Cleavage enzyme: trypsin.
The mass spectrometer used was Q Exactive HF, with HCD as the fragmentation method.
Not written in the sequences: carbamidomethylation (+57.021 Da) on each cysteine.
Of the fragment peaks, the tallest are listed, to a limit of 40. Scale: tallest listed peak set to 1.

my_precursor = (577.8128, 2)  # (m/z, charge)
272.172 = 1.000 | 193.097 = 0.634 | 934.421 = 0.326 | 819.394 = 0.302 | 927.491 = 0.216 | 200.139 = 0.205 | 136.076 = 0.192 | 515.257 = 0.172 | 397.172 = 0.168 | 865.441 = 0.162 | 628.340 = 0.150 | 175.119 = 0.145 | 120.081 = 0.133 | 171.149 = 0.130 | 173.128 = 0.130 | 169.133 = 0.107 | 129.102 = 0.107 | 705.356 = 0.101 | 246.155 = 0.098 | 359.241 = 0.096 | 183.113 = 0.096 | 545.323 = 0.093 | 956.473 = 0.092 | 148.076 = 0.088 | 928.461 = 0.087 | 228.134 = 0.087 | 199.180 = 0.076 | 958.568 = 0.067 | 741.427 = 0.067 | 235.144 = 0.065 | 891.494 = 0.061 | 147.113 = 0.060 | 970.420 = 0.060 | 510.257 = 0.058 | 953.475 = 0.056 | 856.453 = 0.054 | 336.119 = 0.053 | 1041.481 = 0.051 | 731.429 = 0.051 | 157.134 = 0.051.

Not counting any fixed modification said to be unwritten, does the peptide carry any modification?
No, none to report.

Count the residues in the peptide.
Peptide length = 11 residues.

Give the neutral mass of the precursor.
From (m/z − 1.00728) × 2 we get 1153.611 Da.

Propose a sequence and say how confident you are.
QVADLIGADPR
How sure: 0.99

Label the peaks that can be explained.
175.119 y1; 272.172 y2; 515.257 y5; 628.340 y6; 741.427 y7; 856.453 y8; 927.491 y9; 228.134 b2; 397.172 b4-NH3; 510.257 b5-NH3; 865.441 b9-H2O; 200.139 a2

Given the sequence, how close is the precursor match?
That is an error of +1.7 ppm, since the calculated m/z is 577.8118.

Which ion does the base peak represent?
m/z 272.172 corresponds to y2, i.e. the last 2 residues (PR), charge 1+.